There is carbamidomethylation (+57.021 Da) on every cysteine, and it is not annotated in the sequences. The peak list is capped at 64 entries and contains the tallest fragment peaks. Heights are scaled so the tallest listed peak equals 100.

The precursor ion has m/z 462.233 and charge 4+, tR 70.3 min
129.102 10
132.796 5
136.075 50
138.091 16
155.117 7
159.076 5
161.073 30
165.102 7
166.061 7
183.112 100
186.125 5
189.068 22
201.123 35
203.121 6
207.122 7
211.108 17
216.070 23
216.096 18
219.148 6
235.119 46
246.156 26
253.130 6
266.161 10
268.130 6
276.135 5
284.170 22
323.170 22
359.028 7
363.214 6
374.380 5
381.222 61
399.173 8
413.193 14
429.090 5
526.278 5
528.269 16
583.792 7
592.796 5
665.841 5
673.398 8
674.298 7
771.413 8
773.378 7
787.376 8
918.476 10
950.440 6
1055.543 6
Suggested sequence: EVGMVFQHFNLYPHK (90%)
Mods: none | Formula: C87H124N22O21S | Bonds covered: 6 of 14 | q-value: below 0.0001 | Organism: Streptococcus mutans
Peak identities:
129.102 10 y1-H2O
132.796 5 ?
136.075 50 Imm-Y
138.091 16 ?
155.117 7 ?
159.076 5 ?
161.073 30 ?
165.102 7 ?
166.061 7 ?
183.112 100 ?
186.125 5 ?
189.068 22 ?
201.123 35 a2
203.121 6 ?
207.122 7 ?
211.108 17 b2-H2O
216.070 23 ?
216.096 18 ?
219.148 6 ?
235.119 46 ?
246.156 26 ?
253.130 6 ?
266.161 10 y2-H2O
268.130 6 b3-H2O
276.135 5 ?
284.170 22 y2
323.170 22 ?
359.028 7 ?
363.214 6 y3-H2O
374.380 5 ?
381.222 61 y3
399.173 8 b4-H2O
413.193 14 int FQH
429.090 5 ?
526.278 5 y4-H2O
528.269 16 y8++
583.792 7 y9-NH3++
592.796 5 ?
665.841 5 y10++
673.398 8 ?
674.298 7 ?
771.413 8 y6
773.378 7 ?
787.376 8 ?
918.476 10 y7
950.440 6 ?
1055.543 6 y8

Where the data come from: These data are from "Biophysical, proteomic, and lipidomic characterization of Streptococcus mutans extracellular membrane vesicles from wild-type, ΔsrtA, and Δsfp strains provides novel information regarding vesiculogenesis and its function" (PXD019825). The sample was taken from Streptococcus mutans serotype C. The sample: material: cytoplasmic membrane; medium: Terleckyj defined medium; genotype: sfp deletion. Protein digestion was performed with trypsin. Spectra from Q Exactive HF.